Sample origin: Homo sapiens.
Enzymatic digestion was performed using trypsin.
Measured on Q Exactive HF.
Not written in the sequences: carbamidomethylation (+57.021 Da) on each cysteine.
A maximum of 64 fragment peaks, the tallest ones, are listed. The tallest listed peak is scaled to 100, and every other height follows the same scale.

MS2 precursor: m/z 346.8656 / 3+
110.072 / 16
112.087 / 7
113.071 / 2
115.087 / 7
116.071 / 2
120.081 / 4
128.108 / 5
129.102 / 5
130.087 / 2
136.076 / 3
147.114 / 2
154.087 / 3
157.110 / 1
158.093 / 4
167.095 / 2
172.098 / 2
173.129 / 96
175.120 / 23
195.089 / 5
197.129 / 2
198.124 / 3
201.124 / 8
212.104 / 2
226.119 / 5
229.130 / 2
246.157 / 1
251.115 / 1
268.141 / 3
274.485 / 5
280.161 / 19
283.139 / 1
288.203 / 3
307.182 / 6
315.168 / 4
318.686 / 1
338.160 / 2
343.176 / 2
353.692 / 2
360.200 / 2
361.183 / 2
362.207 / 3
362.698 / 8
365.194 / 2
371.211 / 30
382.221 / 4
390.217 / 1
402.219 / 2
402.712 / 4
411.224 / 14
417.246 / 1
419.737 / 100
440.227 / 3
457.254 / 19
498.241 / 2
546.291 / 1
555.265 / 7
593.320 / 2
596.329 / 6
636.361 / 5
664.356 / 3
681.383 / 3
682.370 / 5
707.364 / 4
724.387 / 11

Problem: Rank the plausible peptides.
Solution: SLPQRPNAR
Estimated probability: 99%

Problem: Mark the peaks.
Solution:
- immonium R-NH3, 112.087
- y1-H2O, 157.110
- y1-NH3, 158.093
- a2, 173.129
- y1, 175.120
- internal-PQ-CO, 198.124
- b2, 201.124
- internal-PN, 212.104
- internal-PQ, 226.119
- y4++, 229.130
- y2, 246.157
- y7+++, 280.161
- internal-PNA, 283.139
- y5++, 307.182
- y3-NH3, 343.176
- y3, 360.200
- y6-NH3++, 362.698
- y6++, 371.211
- internal-PQR, 382.221
- y7-NH3++, 411.224
- y7++, 419.737
- y4-NH3, 440.227
- y4, 457.254
- internal-PQRPN, 593.320
- y5-NH3, 596.329
- internal-PQRPNA, 664.356
- y6-NH3, 724.387